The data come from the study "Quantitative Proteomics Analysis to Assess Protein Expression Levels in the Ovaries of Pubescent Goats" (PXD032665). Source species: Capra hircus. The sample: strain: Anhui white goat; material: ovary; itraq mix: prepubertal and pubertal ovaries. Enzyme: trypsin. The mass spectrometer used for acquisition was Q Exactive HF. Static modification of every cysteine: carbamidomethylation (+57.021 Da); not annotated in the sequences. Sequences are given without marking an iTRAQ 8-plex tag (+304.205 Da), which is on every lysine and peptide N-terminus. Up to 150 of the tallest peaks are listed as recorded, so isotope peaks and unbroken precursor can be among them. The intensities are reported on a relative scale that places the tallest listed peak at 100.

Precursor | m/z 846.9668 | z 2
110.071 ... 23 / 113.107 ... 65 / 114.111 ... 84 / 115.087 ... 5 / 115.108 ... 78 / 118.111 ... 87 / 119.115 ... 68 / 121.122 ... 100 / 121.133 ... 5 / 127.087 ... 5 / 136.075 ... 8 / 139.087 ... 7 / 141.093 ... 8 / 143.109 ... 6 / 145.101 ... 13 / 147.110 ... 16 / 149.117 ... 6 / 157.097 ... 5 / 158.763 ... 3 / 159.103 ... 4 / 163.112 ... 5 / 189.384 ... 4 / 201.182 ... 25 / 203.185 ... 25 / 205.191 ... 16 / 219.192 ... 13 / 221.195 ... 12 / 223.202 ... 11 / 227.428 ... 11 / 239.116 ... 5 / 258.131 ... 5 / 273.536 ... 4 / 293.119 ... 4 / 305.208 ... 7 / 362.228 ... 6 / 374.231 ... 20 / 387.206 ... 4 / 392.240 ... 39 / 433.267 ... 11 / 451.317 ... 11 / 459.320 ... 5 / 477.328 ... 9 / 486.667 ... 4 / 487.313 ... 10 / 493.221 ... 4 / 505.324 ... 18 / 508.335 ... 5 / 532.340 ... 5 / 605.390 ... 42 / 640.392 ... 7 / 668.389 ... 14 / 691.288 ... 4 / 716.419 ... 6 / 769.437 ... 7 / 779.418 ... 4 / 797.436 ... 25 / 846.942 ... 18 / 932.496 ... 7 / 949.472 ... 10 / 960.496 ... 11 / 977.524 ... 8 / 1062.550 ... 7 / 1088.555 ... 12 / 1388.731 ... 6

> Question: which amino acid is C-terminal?
Lysine (K).

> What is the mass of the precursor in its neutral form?
1691.919 Da, the result of (m/z minus 1.00728) times 2.

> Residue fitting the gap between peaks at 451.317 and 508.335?
A difference of 57.018 is observed; it matches glycine (G), residue mass 57.021.

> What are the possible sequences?
1. SIYEYQPGK	99%

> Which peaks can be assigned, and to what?
451.32	y1+ +K
508.34	y2+ +G
605.39	y3+ +P
392.24	b1+ +S
505.32	b2+ +I
668.39	b3+ +Y
797.44	b4+ +E
960.50	b5+ +Y
1088.56	b6+ +Q
716.42	y4-NH3+
487.31	b2-H2O+
779.42	b4-H2O+
477.33	a2+
640.39	a3+
769.44	a4+
932.50	a5+
136.08	imm Y
113.11	reporter
114.11	reporter
115.11	reporter
118.11	reporter
119.12	reporter
121.12	reporter